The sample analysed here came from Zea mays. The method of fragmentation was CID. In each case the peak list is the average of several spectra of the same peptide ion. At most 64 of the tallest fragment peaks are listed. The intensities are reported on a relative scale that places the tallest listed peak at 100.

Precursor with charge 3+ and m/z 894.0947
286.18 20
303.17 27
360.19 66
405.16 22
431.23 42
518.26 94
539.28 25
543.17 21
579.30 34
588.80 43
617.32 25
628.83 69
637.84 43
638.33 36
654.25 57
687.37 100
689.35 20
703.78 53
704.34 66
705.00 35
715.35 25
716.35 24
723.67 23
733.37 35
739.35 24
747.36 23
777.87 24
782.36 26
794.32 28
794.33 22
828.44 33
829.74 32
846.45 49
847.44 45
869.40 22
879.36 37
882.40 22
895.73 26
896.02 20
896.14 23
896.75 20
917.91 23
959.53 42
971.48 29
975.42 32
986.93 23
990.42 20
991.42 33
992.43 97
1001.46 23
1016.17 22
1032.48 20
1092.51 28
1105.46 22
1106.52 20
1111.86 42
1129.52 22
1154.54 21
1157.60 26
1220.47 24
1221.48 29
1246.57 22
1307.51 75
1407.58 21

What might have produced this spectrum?
TAISTTSALLDTVVSDDGDNWSAGQR
ID confidence: very high
Runners-up: none

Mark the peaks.
b3 (286.18); y2 (303.17); y3 (360.19); y4 (431.23); y5 (518.26); y12 2+ (654.25); y13 2+ (703.78); y6 (704.34); b8-H2O (715.35); b8 (733.37); b9-H2O (828.44); b9 (846.45); b9 isotope (847.44); y17 2+ (917.91); b10 (959.53); y9 (990.42); y19-NH3 2+ (1001.46); y10 (1105.46); y22 2+ (1154.54); b12-H2O (1157.60); y11 (1220.47); y11 isotope (1221.48); y12 (1307.51)

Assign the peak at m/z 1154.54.
The ion y22 2+ accounts for m/z 1154.54: the last 22 residues (TTSALLDTVVSDDGDNWSAGQR), charge 2+.